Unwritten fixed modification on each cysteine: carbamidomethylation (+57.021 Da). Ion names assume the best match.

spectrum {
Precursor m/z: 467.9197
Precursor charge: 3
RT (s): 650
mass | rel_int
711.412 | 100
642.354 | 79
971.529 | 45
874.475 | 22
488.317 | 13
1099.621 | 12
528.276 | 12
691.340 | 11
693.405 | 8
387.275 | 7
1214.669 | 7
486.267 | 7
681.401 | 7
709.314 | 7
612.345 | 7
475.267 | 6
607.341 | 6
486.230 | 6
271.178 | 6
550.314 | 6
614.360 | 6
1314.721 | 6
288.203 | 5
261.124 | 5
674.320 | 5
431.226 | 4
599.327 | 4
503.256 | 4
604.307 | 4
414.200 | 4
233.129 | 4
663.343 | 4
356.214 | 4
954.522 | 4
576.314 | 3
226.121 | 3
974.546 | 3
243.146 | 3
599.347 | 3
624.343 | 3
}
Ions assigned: 233.13 int. PY-28, 243.15 int. NK, 261.12 int. PY, 271.18 y2-17, 288.20 y2, 356.21 y7(2+), 387.28 y3, 414.20 b4-17, 431.23 b4, 486.27 y9(2+), 488.32 y4, 528.28 b5, 550.31 y10(2+), 607.34 y11(2+), 614.36 y6, 663.34 a6, 674.32 b6-17, 691.34 b6, 693.41 y7-18, 711.41 y7, 874.48 y8, 971.53 y9, 1099.62 y10, 1314.72 y12
Hits:
1. STNKPYPS(-18.01)GTVLR, fairly confident
Modified residues: dehydration on S8; Elemental formula: C62H100N18O19; Calculated mass: 1400.7412 Da; Mass error: -2.8 ppm; Intensity explained: 67%; Bonds covered: 10 of 12; Taxon: Akkermansia muciniphila

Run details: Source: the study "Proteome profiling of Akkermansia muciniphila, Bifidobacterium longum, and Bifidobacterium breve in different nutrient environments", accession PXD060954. The sample was prepared from Akkermansia muciniphila ATCC BAA-835. Sample conditions: strain: ATCC BAA-835; treatment: monoculture; medium: BHI base medium; material: cell pellet; time: 24 h. Proteins were cut into peptides with trypsin. Data acquired on timsTOF Pro.